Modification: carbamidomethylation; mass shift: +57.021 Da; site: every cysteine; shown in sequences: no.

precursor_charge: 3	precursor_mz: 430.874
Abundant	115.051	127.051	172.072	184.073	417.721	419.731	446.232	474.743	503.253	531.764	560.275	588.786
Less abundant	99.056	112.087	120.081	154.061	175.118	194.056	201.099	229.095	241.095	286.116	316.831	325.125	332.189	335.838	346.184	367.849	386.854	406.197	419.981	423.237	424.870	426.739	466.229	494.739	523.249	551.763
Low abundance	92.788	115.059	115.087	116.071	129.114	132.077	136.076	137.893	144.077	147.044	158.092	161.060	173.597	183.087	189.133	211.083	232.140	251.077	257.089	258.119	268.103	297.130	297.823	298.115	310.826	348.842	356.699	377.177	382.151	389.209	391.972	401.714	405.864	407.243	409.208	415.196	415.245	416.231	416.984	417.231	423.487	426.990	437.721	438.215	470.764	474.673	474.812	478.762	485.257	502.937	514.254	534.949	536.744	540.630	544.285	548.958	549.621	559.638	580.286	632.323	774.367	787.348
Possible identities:
1. GGGGGGGGGNFR(me)GGGR, confident
Mods: methylation on R12 | Formula: C50H79N23O18 | Calculated monoisotopic mass: 1289.5973 Da | Explained intensity: 71% | Cleavages seen: 12 of 15 | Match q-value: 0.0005 | From protein: H/ACA ribonucleoprotein complex subunit 1 (GAR1, Q9NY12) | Measured neutral mass: 1289.600 Da | Stretches of unproven order: F11-R12
Peak labels: 175.118: y1, 232.140: y2, 346.184: y4, 173.597: y4++, 332.189: y6++, 389.209: y7++, 417.721: y8++, 446.232: y9++, 474.743: y10++, 503.253: y11++, 531.764: y12++, 560.275: y13++, 588.786: y14++, 115.051: b2, 172.072: b3, 229.095: b4, 286.116: b5, 158.092: y1-NH3, 409.208: y8-NH3++, 437.721: y9-NH3++, 466.229: y10-NH3++, 494.739: y11-NH3++, 523.249: y12-NH3++, 551.763: y13-NH3++, 154.061: b3-H2O, 211.083: b4-H2O, 268.103: b5-H2O, 325.125: b6-H2O, 382.151: b7-H2O, 144.077: a3, 201.099: a4, 258.119: a5, 424.870: prec-H2O+++, 112.087: Imm-R-NH3, 120.081: Imm-F, 129.114: Imm-R

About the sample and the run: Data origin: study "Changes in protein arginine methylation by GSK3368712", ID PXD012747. Sampled organism(s): Homo sapiens. Digestion was done with trypsin. The peptide ions were fragmented by HCD.